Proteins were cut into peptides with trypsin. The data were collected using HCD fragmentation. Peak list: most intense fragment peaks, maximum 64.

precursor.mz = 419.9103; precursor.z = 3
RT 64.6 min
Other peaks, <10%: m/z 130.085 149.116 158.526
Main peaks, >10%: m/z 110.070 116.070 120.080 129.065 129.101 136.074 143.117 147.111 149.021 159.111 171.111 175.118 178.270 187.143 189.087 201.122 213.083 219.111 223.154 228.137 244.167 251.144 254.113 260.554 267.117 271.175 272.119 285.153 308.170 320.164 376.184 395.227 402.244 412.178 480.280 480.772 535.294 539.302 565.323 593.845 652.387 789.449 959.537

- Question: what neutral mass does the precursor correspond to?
  By the relation M = (m/z − 1.00728) × 3, M is 1256.709 Da.

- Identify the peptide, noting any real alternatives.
  AGGIGLHIHNIR (prob. 99%)

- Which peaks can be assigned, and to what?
  110.070 is immonium H, 129.065 is b2, 143.117 is GI-CO internal, 171.111 is GI internal, 175.118 is y1, 271.175 is y2-NH3, 285.153 is GGIG internal, 308.170 is GLH internal, 395.227 is y6 2+, 402.244 is y3, 480.280 is y8 2+, 539.302 is y4, 565.323 is y10 2+, 593.845 is y11 2+, 652.387 is y5, 789.449 is y6, 959.537 is y8

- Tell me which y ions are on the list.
  y1, y3, y4, y5, y6, y8, y10 and y11.

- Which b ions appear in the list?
  b2.

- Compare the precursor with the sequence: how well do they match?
  The deviation from the calculated m/z of 419.9107 is -0.9 ppm.